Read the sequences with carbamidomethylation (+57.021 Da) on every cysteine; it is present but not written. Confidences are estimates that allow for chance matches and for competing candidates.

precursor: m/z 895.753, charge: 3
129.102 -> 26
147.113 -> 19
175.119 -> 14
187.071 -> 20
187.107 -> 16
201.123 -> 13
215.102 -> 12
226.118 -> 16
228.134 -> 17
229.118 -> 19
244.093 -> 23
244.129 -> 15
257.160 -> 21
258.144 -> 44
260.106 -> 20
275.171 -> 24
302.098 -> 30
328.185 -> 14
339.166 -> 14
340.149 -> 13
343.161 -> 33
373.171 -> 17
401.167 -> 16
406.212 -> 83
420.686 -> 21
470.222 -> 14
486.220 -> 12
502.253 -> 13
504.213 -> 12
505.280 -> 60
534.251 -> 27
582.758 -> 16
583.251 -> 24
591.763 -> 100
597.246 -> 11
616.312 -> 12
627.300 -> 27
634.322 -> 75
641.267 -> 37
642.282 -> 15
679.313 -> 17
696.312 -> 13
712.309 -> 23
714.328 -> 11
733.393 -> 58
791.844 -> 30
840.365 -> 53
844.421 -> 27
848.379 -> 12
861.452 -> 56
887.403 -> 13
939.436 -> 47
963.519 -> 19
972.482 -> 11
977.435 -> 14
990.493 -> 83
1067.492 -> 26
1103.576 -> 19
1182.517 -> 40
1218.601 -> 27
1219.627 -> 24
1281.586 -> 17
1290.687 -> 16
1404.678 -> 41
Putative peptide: DKEMHAQVQDVGEDLEQVEVMQK
Reliability: secure
Modified residues: none; Molecular formula: C111H181N31O42S2; Intensity explained: 86%; Bonds covered: 20 of 22; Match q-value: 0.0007
Marked peaks:
| m/z | ion |
|---|---|
| 129.10 | y1-H2O |
| 147.11 | y1 |
| 187.07 | internal GE |
| 187.11 | internal DV-CO |
| 201.12 | internal DL-CO |
| 215.10 | internal DV |
| 226.12 | b2-H2O |
| 228.13 | internal QV |
| 229.12 | internal DL |
| 244.09 | internal QD |
| 244.13 | b2 |
| 257.16 | y2-H2O |
| 258.14 | y2-NH3 |
| 260.11 | internal MQ |
| 275.17 | y2 |
| 302.10 | internal GED |
| 328.19 | internal VEV |
| 343.16 | internal VQD |
| 373.17 | b3 |
| 401.17 | internal DVGE |
| 406.21 | y3 |
| 420.69 | b7(2+) |
| 470.22 | b8(2+) |
| 486.22 | internal DLEQ |
| 504.21 | b4 |
| 505.28 | y4 |
| 534.25 | b9(2+) |
| 582.76 | b10-H2O(2+) |
| 583.25 | b10-NH3(2+) |
| 591.76 | b10(2+) |
| 616.31 | y5-H2O |
| 634.32 | y5 |
| 641.27 | b5 |
| 712.31 | b6 |
| 733.39 | y6 |
| 791.84 | b14(2+) |
| 840.37 | b7 |
| 844.42 | y7-NH3 |
| 848.38 | b15(2+) |
| 861.45 | y7 |
| 939.44 | b8 |
| 972.48 | y8-H2O |
| 990.49 | y8 |
| 1067.49 | b9 |
| 1103.58 | y9 |
| 1182.52 | b10 |
| 1218.60 | y10 |
| 1281.59 | b11 |
| 1404.68 | y12 |

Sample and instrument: Digested with trypsin. Instrument = Orbitrap Fusion.